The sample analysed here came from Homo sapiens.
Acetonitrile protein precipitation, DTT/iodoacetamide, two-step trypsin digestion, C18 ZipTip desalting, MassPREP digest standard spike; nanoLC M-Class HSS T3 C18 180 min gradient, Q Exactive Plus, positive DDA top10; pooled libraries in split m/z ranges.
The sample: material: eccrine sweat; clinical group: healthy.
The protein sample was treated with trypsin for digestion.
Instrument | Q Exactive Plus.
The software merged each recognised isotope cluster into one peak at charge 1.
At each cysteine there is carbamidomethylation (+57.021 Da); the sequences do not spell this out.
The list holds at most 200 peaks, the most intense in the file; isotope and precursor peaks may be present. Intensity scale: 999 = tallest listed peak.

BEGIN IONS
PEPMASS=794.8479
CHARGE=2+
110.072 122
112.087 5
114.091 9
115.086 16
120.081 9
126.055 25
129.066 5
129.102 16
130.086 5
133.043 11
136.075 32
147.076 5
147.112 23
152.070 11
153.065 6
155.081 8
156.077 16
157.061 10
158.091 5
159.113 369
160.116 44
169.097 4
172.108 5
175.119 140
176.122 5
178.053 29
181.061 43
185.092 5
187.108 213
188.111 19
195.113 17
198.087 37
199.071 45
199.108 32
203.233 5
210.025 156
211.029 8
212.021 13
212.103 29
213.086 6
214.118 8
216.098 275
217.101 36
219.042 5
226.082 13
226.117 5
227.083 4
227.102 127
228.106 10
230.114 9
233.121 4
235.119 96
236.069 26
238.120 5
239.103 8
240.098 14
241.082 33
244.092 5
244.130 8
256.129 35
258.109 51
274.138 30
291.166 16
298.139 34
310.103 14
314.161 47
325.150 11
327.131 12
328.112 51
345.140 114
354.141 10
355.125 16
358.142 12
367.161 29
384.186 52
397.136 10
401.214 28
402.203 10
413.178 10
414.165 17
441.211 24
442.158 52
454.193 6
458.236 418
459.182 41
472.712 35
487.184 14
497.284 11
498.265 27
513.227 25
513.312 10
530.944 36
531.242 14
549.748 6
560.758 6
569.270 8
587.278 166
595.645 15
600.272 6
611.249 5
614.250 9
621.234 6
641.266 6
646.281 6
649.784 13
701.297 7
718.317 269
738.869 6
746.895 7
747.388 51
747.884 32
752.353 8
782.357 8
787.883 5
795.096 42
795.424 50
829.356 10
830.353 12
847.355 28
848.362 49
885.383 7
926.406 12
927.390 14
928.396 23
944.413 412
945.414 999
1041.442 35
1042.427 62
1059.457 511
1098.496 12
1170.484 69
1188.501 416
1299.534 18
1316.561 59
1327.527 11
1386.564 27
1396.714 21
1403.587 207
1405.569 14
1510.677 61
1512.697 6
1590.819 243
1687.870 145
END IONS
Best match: SVSQENPEMEGPER
Confidence in the match: secure
Mods: none | Theoretical neutral mass: 1587.6835 Da | Mass error: -1.4 ppm | Bond coverage: 11 of 13 | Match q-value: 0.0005 | Protein match: Golgi membrane protein 1 (GOLM1, Q8NBJ4) | Measured neutral mass: 1587.681 Da | Residues whose order the peaks leave open: S1-V2, P12-E13
Identified fragments: R-NH3 immonium = 112.087; y1-NH3 = 158.091; a2 = 159.113; a2 13C = 160.116; b2-H2O = 169.097; y1 = 175.119; y1 13C = 176.122; b2 = 187.108; b2 13C = 188.111; b3-H2O = 256.129; b3 = 274.138; internal-SQE-H2O = 327.131; internal-SQE = 345.140; internal-PEM = 358.142; b4-H2O = 384.186; y3 = 401.214; b4 = 402.203; y4-NH3 = 441.211; y4 = 458.236; internal-SQEN = 459.182; y8^2+ = 472.712; internal-PEME = 487.184; b5-H2O = 513.227; b5 = 531.242; y5-H2O = 569.270; y5 = 587.278; y6-NH3 = 701.297; y6 = 718.317; y7-H2O = 829.356; y7 = 847.355; y8-H2O = 926.406; y8-NH3 = 927.390; y8 = 944.413; y9-NH3 = 1041.442; b11-H2O = 1170.484; b11 = 1188.501